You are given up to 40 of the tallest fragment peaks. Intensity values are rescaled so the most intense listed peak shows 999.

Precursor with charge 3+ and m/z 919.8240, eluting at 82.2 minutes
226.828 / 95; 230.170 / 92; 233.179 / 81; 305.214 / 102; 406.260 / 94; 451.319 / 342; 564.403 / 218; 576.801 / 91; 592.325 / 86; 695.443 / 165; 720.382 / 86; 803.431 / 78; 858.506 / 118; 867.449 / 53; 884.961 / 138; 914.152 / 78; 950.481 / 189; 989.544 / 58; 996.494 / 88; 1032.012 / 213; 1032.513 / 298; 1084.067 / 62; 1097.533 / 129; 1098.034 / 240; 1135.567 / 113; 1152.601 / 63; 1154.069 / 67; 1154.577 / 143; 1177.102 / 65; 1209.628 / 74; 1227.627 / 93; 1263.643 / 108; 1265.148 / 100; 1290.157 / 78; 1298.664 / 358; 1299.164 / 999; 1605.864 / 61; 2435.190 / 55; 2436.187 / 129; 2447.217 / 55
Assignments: 451.319: y1, 564.403: y2, 695.443: y3, 858.506: y4, 989.544: y5, 1209.628: y7, 406.260: b1, 592.325: b3, 720.382: b4, 867.449: b5, 996.494: b6, 1152.601: b7, 576.801: b7^2+, 1605.864: b12, 803.431: b12^2+, 884.961: b13^2+, 950.481: b14^2+, 1032.012: b15^2+, 1097.533: b16^2+, 1154.069: b17^2+, 1135.567: b7-NH3, 914.152: parent-NH3^3+, 305.214: whole tag, 1032.513: b15^2+ iso1, 1098.034: b16^2+ iso1, 1154.577: b17^2+ iso1
Match: (+304.21)-TGEQFERPVTVGYMYMLK(+304.21)
P(correct): 0.99
Runners-up: none in contention
Monoisotopic mass: 2756.4527 Da
Mass error: -0.9 ppm
Intensity explained: 59%
Cleavages seen: 13 of 17
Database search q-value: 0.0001
Observed mass: 2756.450 Da
Order taken from the database: G2-E3, P8-V11

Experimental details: The protein sample was treated with trypsin for digestion. Data acquired on Orbitrap Fusion Lumos.